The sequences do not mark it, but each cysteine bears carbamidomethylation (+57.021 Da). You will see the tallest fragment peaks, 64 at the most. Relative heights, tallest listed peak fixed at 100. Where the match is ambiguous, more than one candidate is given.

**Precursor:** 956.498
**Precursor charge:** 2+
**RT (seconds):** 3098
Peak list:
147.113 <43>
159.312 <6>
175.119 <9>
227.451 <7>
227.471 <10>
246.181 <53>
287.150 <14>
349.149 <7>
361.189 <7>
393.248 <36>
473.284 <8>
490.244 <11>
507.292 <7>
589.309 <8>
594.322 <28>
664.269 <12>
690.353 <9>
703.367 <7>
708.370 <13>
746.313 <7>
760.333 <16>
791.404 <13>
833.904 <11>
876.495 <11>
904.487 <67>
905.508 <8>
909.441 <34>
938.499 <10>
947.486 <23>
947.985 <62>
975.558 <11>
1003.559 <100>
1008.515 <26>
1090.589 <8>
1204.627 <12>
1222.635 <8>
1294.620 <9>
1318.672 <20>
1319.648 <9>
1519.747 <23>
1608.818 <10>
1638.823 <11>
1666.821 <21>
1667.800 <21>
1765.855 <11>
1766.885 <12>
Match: FRGEVTTIVSNNSNFVK
How sure: 99%
Alternatives: nothing close
Modified residues: none
Elemental formula: C84H134N24O27
Monoisotopic mass: 1910.9850 Da
Explained intensity: 83%
Protein match: Peptidyl-dipeptidase Dcp (dcp, Q1DA16)
Location: 480-496
Measured neutral mass: 1910.981 Da
Stretches of unproven order: F1-R2, G3-E4
Interpreted peaks: 147.113 (y1+); 246.181 (y2+); 393.248 (y3+); 507.292 (y4+); 594.322 (y5+); 708.370 (y6+); 909.441 (y8+); 1008.515 (y9+); 1222.635 (y11+); 1608.818 (y15+); 490.244 (b4+); 589.309 (b5+); 690.353 (b6+); 791.404 (b7+); 904.487 (b8+); 1003.559 (b9+); 1090.589 (b10+); 1204.627 (b11+); 1318.672 (b12+); 703.367 (b13++); 1519.747 (b14+); 1666.821 (b15+); 833.904 (b15++); 1765.855 (b16+); 287.150 (b2-NH3+); 876.495 (a8+); 975.558 (a9+); 1638.823 (a15+); 947.486 (precursor-H2O++); 947.985 (precursor-NH3++); 349.149 (int SNF); 361.189 (int NFV)

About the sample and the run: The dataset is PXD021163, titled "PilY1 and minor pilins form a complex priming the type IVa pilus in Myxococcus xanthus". Sample organism: Myxococcus xanthus DK 1622. Recorded for this sample: strain: DK1622 derivative. Proteolysis was carried out with trypsin. Acquired on Q Exactive.